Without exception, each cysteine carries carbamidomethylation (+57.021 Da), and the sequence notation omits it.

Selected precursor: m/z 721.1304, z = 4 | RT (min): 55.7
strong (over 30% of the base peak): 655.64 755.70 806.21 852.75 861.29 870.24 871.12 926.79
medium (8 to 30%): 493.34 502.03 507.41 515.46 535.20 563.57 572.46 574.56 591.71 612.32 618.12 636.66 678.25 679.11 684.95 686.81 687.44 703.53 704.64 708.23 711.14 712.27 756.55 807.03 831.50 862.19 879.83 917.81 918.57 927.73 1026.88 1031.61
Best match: SKNSQDGISLIQTAEGALTETHAILQR
How sure: fairly high, 90%
Competing matches: none close
Elemental formula: C121H205N37O44
Calculated monoisotopic mass: 2880.4941 Da
Precursor error: -0.6 ppm
Explained intensity: 45%
Cleavages seen: 5 of 26
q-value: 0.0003
Protein: Flagellin (hag, P02968)
Taxon: Bacillus subtilis
Precursor neutral mass: 2880.492 Da
Order not fixed by the main ion series: S1-I8, S9-L10, A14-R27
Assigned peaks: 572.46 b(11)^2+, 655.64 y(12)^2+ or y(18)^3+, 684.95 y(19)^3+, 686.81 b(13)^2+, 755.70 y(14)^2+, 806.21 y(15)^2+, 870.24 y(16)^2+, 926.79 y(17)^2+, 1026.88 y(19)^2+

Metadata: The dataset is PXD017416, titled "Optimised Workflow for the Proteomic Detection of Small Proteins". Biological source: Bacillus subtilis subsp. subtilis str. 168. The sample: strain: 168 trp+; material: cells (intracellular proteins); extract: Arg-C digest; method: LTQ Orbitrap Elite, CID. Precursor fragmentation: CID. The fragment scans are low resolution (about ±0.5 m/z).